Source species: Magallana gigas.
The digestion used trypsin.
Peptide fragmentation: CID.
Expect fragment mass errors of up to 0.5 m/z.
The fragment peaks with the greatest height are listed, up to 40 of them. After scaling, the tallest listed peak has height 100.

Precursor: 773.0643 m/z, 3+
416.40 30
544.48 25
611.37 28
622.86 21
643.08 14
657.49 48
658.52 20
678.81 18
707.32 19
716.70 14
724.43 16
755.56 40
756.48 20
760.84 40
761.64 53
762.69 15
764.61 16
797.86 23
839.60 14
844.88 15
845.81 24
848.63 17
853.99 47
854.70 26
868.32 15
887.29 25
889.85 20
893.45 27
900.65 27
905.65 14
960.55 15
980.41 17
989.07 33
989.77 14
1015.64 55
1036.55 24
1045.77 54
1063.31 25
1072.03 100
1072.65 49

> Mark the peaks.
y3 +QLR	416.40
y4 +Q	544.48
y5 +L	657.49
y7 +QD	900.65
y10^2 +NTE	622.86
y14^2	853.99
y17^2 +NGV	989.07
y18^2 +L	1045.77
b6	611.37
b7 +L	724.43
b8 +D	839.60
b18^2	1015.64
b19^2 +L	1072.03
y6-17	755.56
b14-18^2	764.61
b19-18^2	1063.31
y5+i	658.52
y6-17+i	756.48

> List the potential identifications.
NLLNGVLDSFNTEQDLQQLR (99%)